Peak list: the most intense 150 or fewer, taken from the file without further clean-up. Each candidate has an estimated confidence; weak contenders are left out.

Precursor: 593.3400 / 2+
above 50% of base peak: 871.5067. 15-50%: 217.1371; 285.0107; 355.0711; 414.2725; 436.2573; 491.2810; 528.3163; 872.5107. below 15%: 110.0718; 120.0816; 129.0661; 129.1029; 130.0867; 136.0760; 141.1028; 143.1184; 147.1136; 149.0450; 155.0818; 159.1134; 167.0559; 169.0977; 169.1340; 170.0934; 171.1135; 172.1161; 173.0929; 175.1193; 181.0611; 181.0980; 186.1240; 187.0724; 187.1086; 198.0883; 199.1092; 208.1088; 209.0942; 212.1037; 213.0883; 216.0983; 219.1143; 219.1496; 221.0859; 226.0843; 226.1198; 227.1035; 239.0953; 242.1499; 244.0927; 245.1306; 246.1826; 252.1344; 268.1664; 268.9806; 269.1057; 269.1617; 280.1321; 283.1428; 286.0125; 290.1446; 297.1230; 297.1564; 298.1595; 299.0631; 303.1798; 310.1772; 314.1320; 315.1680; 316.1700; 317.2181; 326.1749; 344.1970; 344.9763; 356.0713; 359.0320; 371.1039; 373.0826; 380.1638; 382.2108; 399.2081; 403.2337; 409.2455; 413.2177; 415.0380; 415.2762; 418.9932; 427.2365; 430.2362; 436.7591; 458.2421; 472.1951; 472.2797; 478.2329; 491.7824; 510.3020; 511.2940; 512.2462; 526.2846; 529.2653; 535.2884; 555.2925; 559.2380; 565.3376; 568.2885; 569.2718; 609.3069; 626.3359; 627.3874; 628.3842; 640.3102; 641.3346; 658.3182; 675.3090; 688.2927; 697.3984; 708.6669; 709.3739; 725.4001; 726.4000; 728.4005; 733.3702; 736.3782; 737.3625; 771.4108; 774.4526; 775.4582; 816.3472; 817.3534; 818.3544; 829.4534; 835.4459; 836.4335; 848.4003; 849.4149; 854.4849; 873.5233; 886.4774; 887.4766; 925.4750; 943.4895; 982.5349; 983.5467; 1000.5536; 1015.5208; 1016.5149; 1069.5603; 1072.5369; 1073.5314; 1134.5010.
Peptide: VSQPFVNPAVK (confidence 0.99)
Formula: C55H88N14O15
Monoisotopic mass: 1184.6554 Da
Share of listed intensity explained: 54%
Bond coverage: 9 of 10
Order taken from the database: V1-S2
Fragment matches: immonium F (120.0816), y1-H2O (129.1029), y1-NH3 (130.0867), internal-AV-CO (143.1184), y1 (147.1136), a2 (159.1134), b2-H2O (169.0977), internal-AV (171.1135), internal-AV 13C (172.1161), b2 (187.1086), internal-SQ-H2O (198.0883), internal-NP (212.1037), internal-SQ (216.0983), internal-QP (226.1198), internal-PF (245.1306), y2 (246.1826), internal-PAV (268.1664), internal-NPA (283.1428), b3-H2O (297.1564), b3-H2O 13C (298.1595), b3 (315.1680), y3 (317.2181), internal-PFV (344.1970), internal-VNPA (382.2108), y4 (414.2725), y4 13C (415.2762), y8(2+) (436.2573), y8(2+) 13C (436.7591), internal-PFVN (458.2421), y5-NH3 (511.2940), y5 (528.3163), y10-NH3(2+) (535.2884), internal-PFVNP (555.2925), internal-PFVNPA (626.3359), y6 (627.3874), b6-NH3 (641.3346), y7 (774.4526), y7 13C (775.4582), y8-NH3 (854.4849), y8 (871.5067), y8 13C (872.5107), y9-NH3 (982.5349), y9-NH3 13C (983.5467)

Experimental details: The sample was obtained from Homo sapiens. MS/MS fragmentation: HCD.